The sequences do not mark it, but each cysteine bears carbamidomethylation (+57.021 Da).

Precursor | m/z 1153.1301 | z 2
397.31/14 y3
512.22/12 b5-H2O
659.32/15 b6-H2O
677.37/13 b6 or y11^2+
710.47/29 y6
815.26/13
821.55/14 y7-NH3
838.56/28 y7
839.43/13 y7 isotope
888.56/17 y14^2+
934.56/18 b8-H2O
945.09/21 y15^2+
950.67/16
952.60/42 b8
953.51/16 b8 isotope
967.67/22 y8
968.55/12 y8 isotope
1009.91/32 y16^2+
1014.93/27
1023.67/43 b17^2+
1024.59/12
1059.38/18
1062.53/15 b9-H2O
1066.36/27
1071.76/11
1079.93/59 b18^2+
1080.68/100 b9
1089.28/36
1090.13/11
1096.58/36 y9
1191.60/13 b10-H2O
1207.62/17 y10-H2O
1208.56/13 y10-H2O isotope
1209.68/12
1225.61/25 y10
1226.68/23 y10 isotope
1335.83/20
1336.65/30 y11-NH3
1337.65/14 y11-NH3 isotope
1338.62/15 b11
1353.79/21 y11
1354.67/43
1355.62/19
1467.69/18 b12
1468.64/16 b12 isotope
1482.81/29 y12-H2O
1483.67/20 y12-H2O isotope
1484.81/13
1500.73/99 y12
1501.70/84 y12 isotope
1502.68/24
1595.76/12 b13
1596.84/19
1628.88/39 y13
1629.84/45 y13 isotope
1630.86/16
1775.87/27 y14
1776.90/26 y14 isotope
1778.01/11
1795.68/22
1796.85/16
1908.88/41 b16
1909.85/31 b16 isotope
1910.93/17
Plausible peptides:
1. STVELFKFQEEEKSLLHLK (99%)
Chemical formula: C106H169N25O32 | Calculated mass: 2304.2365 Da | Mass error: +3.9 ppm | Taxon: Homo sapiens | Measured neutral mass: 2304.246 Da | Order not shown by the fragments: S1-V3, S14-L16

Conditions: Taxonomy: Homo sapiens. Proteolytic enzyme: trypsin. Spectra from LTQ Orbitrap Velos, fragmentation method CID. Expect fragment mass errors of up to 0.5 m/z.